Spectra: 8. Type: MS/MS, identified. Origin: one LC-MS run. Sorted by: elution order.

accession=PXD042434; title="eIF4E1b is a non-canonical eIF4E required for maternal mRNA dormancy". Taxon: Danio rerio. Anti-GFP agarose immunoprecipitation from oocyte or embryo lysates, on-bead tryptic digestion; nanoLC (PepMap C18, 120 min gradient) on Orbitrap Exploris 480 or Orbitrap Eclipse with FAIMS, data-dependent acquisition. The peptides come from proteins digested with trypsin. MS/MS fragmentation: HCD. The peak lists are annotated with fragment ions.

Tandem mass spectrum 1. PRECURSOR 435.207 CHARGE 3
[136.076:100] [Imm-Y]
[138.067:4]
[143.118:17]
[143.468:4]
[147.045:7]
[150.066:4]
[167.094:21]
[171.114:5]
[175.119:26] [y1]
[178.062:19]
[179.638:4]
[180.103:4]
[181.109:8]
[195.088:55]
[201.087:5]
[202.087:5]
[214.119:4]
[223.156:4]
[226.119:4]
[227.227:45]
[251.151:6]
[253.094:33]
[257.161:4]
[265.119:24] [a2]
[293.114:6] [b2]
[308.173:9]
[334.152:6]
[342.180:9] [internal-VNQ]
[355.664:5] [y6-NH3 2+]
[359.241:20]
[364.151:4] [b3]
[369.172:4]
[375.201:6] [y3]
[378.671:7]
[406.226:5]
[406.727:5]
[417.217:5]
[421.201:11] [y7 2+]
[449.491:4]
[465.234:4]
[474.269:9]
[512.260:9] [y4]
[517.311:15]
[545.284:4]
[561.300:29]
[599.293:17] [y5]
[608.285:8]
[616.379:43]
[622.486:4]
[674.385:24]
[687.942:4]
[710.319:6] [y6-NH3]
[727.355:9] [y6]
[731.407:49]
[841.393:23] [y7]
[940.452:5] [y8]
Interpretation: YEAVNQSHAER
Estimated confidence: firm, 99%
Calculated monoisotopic mass: 1302.5953 Da; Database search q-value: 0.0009

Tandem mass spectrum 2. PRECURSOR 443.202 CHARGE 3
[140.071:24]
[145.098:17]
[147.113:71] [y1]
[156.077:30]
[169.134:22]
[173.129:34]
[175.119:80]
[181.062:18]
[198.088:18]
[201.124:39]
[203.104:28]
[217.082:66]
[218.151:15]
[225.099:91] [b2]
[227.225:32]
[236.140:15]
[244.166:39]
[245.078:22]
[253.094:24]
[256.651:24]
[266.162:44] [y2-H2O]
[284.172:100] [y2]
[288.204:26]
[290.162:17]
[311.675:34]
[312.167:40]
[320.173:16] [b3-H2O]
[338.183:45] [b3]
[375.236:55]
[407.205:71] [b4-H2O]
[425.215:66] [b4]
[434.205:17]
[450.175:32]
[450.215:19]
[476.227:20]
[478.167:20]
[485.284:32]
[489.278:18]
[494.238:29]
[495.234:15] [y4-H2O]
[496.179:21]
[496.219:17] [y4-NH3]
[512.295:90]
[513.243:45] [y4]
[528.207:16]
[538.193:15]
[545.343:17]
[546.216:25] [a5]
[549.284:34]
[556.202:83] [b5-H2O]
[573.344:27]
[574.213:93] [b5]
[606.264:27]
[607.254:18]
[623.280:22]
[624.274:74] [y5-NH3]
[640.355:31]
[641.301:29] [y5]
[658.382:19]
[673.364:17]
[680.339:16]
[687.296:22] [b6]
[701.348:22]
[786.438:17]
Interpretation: HSISC[+45.9877]LQNDHK
Estimated confidence: good, 90%

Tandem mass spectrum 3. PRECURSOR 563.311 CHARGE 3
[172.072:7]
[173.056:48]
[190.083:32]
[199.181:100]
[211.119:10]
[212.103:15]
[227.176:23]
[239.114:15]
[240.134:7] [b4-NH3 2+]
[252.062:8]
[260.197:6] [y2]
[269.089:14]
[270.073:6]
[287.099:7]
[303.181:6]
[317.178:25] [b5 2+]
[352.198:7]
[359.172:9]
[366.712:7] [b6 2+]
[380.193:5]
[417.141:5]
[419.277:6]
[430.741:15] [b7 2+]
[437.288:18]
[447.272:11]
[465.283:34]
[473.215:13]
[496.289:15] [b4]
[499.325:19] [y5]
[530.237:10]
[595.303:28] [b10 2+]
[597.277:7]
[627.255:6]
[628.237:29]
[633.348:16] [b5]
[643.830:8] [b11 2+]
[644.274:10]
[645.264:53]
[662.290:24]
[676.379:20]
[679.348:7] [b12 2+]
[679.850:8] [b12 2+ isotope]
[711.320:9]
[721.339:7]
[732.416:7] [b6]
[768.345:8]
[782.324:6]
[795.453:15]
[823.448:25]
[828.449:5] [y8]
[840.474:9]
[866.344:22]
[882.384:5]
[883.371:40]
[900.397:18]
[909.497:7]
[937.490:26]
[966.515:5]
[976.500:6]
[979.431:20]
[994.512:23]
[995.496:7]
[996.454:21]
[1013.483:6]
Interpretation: RLPEHVQVDDPAALK
Estimated confidence: firm, 99%
Calculated monoisotopic mass: 1686.9053 Da; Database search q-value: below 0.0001

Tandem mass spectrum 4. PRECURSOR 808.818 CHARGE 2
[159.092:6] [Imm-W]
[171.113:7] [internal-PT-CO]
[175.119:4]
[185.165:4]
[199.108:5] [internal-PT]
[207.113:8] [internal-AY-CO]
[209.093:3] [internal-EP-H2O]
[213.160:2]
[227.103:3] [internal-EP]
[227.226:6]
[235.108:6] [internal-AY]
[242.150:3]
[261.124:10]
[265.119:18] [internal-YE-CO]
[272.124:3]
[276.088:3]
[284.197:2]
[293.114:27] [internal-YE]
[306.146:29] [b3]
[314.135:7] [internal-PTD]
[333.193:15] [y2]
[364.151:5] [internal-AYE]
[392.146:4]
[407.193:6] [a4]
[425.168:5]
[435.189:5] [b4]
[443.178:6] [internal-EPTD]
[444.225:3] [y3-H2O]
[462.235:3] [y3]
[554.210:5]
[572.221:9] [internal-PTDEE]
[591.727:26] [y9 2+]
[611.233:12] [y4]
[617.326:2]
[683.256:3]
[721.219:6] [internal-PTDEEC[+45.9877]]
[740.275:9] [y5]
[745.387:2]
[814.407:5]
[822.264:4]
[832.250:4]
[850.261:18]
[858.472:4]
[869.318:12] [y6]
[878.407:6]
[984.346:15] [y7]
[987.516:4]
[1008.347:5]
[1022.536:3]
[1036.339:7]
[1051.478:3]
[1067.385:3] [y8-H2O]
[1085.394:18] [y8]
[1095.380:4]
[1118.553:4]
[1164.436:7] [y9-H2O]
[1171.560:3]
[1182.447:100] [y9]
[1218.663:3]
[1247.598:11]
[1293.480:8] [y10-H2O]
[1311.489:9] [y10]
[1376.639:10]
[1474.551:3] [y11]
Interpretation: AAYEPTDEEC[+45.9877]EWK
Estimated confidence: good, 90%

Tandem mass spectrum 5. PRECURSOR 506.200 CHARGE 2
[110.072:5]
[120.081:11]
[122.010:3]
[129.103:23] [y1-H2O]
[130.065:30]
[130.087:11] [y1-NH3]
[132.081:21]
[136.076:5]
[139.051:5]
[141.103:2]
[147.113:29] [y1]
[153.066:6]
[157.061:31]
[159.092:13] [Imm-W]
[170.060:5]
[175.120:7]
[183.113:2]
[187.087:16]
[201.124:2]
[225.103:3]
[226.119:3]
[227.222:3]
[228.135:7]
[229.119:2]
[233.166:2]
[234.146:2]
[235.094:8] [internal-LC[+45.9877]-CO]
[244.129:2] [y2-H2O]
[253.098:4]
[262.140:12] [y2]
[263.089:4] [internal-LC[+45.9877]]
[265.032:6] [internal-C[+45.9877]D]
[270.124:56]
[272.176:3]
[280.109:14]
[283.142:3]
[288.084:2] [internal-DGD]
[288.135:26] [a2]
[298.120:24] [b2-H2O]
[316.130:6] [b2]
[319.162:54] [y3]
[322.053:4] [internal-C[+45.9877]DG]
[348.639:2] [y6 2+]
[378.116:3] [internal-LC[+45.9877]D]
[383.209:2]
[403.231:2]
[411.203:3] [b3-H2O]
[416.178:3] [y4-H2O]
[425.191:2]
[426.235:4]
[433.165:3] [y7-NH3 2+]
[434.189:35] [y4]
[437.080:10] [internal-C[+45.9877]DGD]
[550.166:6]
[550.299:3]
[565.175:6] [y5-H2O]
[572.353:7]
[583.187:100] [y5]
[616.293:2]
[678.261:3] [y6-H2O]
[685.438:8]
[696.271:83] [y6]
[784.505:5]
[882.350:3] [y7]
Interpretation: EWLC[+45.9877]DGDK
Estimated confidence: good, 90%

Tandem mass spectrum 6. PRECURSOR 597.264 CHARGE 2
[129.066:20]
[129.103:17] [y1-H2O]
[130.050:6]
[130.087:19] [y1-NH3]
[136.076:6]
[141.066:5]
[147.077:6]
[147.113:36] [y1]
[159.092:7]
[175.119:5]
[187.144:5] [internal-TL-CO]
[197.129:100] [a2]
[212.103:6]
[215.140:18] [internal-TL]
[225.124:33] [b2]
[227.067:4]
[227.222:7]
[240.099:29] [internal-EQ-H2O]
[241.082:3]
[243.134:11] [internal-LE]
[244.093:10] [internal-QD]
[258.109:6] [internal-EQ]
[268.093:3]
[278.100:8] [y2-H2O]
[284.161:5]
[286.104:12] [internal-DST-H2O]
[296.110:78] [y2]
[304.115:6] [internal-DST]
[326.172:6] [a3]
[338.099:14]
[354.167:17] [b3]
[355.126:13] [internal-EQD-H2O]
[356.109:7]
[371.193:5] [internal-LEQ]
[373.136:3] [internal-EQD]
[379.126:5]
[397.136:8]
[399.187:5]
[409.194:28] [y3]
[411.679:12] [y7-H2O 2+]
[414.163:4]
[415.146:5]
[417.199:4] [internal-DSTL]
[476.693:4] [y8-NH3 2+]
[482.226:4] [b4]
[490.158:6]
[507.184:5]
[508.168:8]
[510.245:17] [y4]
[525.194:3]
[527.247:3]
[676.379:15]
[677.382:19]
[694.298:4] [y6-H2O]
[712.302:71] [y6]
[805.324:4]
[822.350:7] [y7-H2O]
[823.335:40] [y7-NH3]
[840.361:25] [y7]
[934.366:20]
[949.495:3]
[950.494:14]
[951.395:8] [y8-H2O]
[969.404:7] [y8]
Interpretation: [-17.0265]-QLEQDSTLC[+45.9877]K
Estimated confidence: good, 90%

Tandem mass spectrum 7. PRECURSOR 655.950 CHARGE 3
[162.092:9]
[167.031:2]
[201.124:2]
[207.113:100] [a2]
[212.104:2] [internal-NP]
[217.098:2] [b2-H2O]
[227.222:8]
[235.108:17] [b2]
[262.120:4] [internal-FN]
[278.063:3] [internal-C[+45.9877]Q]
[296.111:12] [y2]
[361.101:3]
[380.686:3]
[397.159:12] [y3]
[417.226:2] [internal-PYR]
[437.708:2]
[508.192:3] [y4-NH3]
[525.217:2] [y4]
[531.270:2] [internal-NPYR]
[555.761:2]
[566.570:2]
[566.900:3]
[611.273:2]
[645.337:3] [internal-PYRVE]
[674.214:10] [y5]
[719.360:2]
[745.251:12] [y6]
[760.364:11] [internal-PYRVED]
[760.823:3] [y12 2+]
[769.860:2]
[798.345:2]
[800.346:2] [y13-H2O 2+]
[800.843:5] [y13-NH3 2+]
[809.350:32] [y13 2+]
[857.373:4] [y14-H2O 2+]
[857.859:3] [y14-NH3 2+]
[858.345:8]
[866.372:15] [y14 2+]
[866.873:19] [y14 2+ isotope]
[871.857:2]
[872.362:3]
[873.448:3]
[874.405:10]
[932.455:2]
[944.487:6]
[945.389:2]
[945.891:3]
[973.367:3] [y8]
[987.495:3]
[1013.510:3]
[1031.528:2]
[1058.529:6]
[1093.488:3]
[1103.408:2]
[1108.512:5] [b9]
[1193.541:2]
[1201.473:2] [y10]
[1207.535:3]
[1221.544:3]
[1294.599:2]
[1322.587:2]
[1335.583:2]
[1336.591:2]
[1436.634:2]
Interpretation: SFNPYRVEDIAC[+45.9877]QTC[+45.9877]K
Estimated confidence: good, 90%

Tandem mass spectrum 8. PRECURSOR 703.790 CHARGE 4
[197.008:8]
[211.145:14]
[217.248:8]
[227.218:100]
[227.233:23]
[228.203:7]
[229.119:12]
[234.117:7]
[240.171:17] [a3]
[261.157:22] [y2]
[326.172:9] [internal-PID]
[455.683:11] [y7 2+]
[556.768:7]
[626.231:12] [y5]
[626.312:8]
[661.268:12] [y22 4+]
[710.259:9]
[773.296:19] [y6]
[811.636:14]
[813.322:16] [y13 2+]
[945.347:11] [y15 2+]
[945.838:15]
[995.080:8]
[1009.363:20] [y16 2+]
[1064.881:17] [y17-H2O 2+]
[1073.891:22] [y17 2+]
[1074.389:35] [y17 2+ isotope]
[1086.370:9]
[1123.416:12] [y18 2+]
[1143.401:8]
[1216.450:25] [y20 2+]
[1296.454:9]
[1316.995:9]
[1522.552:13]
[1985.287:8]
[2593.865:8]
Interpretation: IGPIDAVEQC[+45.9877]DRPC[+45.9877]SPEHFTC[+45.9877]DNK
Estimated confidence: good, 90%